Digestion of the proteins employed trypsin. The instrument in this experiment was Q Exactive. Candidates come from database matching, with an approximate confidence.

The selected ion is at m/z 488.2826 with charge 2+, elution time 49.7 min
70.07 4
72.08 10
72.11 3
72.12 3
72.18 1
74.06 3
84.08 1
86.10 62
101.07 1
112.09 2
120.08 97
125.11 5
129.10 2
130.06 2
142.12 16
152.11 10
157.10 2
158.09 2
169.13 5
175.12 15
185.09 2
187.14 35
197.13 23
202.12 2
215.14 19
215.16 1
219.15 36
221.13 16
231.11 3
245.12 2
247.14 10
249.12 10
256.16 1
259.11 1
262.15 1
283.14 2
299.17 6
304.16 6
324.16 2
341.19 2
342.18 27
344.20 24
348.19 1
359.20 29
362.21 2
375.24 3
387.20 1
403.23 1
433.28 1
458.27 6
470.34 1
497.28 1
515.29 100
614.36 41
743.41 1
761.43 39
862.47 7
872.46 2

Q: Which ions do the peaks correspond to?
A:
ion	m/z
y1	175.12
y2	262.15
y3	359.20
y4	458.27
y5	515.29
y6	614.36
y7	761.43
y8	862.47
b2	215.14
b3	362.21
y1-NH3	158.09
y2-NH3	245.12
y3-H2O	341.19
y3-NH3	342.18
y4-NH3 2+	221.13
y5-H2O	497.28
y6-NH3 2+	299.17
y7-H2O	743.41
b2-H2O	197.13
b3-H2O	344.20
a2	187.14
int VG-CO	129.10
int VG	157.10
int PS	185.09
int FV-CO	219.15
int TF-H2O	231.11
int FV	247.14
int TF	249.12
int VGV	256.16
int FVG	304.16
int TFV	348.19
int FVGV	403.23
imm. P	70.07
imm. V	72.08
imm. T	74.06
imm. L/I	86.10
imm. R-NH3	112.09
imm. F	120.08

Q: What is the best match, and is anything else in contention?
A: LTFVGVPSR
Confidence: 0.99
Runners-up: none close

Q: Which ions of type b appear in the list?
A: b2 and b3.

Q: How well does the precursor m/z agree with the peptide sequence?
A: Compared with the calculated m/z (488.2847), the error amounts to -4.4 ppm.

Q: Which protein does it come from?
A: Putative Thioredoxin (NITMOv2_2266, A0A0K2GDI8), residues 64 to 72.